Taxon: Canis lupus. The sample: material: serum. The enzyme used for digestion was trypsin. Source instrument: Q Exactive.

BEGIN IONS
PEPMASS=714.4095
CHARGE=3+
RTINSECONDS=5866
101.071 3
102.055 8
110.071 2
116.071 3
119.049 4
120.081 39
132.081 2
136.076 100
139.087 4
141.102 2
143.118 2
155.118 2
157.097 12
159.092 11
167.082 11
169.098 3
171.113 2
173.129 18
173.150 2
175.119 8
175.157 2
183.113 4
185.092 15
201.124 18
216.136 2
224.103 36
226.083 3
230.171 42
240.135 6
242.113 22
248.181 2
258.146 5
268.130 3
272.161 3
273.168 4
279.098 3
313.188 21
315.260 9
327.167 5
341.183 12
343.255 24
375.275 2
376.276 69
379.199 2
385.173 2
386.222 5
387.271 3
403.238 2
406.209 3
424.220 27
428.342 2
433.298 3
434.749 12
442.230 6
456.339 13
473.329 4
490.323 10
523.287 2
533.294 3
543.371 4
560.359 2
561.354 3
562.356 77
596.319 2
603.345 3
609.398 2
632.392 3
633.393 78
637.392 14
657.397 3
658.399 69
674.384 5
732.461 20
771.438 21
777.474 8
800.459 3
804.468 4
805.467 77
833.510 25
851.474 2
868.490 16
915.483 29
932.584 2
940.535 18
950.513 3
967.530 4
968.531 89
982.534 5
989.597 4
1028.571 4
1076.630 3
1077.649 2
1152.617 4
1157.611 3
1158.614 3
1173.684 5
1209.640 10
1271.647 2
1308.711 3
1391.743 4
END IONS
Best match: (tmt)-LISDFYPSGVTVAWK(tmt)
Probability correct: 99%
Also possible: -
Molecular formula: C97[13C]8H159N19[15N]2O26 | Mass error: +4.3 ppm | Intensity explained: 77% | Residues whose order the peaks leave open: none
Annotated peaks: {"y1 +K(tmt)": 376.28, "y2 +W": 562.36, "y3 +A": 633.39, "y4 +V": 732.46, "y5 +T": 833.51, "y6 +V": 932.58, "y7 +G": 989.60, "y8 +S": 1076.63, "y9 +P": 1173.68, "b1 +(tmt)-L": 343.26, "b2 +I": 456.34, "b3 +S": 543.37, "b4 +D": 658.40, "b5 +F": 805.47, "b6 +Y": 968.53, "b8 +PS": 1152.62, "b9 +G": 1209.64, "b10 +V": 1308.71, "y2-NH3^2": 273.17, "b6-H2O": 950.51, "b11-H2O": 1391.74, "a1": 315.26, "a2": 428.34, "a5": 777.47, "a6": 940.54, "internal VA-CO": 143.12, "internal GV": 157.10, "internal PS-H2O": 167.08, "internal VA": 171.11, "internal IS-CO": 173.13, "internal IS-H2O": 183.11, "internal PS": 185.09, "internal IS": 201.12, "internal PSG-H2O": 224.10, "internal GVT-H2O": 240.14, "internal PSG": 242.11, "internal GVT": 258.15, "internal TVA": 272.16, "internal PSGV": 341.18, "internal PSGVT": 442.23, "imm. F": 120.08, "imm. Y": 136.08, "imm. W": 159.09, "cleaved tag": 230.17}